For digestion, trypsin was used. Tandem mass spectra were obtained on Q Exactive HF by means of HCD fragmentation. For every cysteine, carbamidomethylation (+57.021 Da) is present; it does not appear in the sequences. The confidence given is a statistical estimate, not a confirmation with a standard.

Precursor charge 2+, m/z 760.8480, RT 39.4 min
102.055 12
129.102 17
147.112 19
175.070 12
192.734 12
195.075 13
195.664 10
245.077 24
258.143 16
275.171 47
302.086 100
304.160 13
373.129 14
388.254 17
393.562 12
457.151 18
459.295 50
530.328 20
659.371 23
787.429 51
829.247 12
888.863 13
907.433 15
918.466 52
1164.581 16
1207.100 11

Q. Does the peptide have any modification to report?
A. No modification to report.

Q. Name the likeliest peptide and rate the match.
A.
  ETDEQMQEAAIQK: 99%

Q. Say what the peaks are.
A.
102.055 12 a1
129.102 17 y1-H2O
147.112 19 y1
175.070 12 ?
192.734 12 ?
195.075 13 ?
195.664 10 ?
245.077 24 DE internal
258.143 16 y2-NH3
275.171 47 y2
302.086 100 ?
304.160 13 ?
373.129 14 ?
388.254 17 y3
393.562 12 ?
457.151 18 b4-H2O
459.295 50 y4
530.328 20 y5
659.371 23 y6
787.429 51 y7
829.247 12 ?
888.863 13 ?
907.433 15 ?
918.466 52 y8
1164.581 16 ?
1207.100 11 ?

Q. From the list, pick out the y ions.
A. y1, y2, y3, y4, y5, y6, y7 and y8.

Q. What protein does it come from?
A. Probable galacturonosyltransferase 3 (GAUT3, Q0WQD2), residues 178 to 190 (other genes whose proteins hold it: 2).